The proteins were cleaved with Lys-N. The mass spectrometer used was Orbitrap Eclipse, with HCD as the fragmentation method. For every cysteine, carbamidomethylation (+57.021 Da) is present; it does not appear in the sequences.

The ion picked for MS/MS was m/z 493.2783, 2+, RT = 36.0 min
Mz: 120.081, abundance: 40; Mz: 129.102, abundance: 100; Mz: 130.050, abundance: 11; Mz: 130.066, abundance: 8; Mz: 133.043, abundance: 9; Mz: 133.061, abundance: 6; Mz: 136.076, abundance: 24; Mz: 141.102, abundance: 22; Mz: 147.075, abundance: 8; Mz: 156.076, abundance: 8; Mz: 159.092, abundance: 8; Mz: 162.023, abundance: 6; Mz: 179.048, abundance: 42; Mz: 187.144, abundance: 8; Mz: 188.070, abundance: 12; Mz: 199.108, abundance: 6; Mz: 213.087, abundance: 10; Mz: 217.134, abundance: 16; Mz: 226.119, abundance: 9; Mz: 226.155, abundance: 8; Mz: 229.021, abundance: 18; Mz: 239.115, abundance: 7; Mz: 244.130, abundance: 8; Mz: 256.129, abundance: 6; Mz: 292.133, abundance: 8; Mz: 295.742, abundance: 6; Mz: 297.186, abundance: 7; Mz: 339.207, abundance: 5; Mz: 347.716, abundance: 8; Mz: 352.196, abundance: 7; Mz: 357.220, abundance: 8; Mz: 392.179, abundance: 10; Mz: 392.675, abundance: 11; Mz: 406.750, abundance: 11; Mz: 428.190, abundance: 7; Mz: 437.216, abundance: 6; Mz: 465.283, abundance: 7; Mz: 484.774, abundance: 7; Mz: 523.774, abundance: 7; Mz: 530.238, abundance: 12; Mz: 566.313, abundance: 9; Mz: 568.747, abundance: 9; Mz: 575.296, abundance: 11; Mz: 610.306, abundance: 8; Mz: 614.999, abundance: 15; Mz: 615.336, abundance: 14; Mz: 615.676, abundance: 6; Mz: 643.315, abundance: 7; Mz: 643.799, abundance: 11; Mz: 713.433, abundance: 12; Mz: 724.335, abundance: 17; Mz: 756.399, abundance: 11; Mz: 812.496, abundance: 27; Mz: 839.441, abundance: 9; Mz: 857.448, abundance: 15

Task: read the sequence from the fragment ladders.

For the precursor at m/z 493.2783 in charge state 2+, the neutral mass is 984.542 Da.

y ions, from the C-terminus, starting at water plus a proton (19.018):
y1 179.048: +160.030 = C(+57.02)
y2 292.133: +113.085 = L/I
y4 530.238: +238.105 = maybe H + T; order not shown
y5 643.315: +113.077 = L/I
y6 756.399: +113.084 = L/I
y7 857.448: +101.049 = T
Final y -> MH+: 128.10 = K

That gives KTLL{238.105}LC; these steps do not settle the rest. L stands for leucine or isoleucine, which have the same mass.

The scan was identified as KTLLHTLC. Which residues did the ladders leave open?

238.105 = HT (calculated 238.107)
The peptide's calculated mass is 984.543 Da.

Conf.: 0.99
Assignments: 179.048 -> y1, 857.448 -> y7, 530.238 -> y4, 756.399 -> y6, 133.043 -> Imm-C(cam), 839.441 -> y7-H2O, 347.716 -> b6(2+), 292.133 -> y2, 484.774 -> parent-NH3(2+), 297.186 -> b5(2+), 643.315 -> y5, 339.207 -> b6-NH3(2+)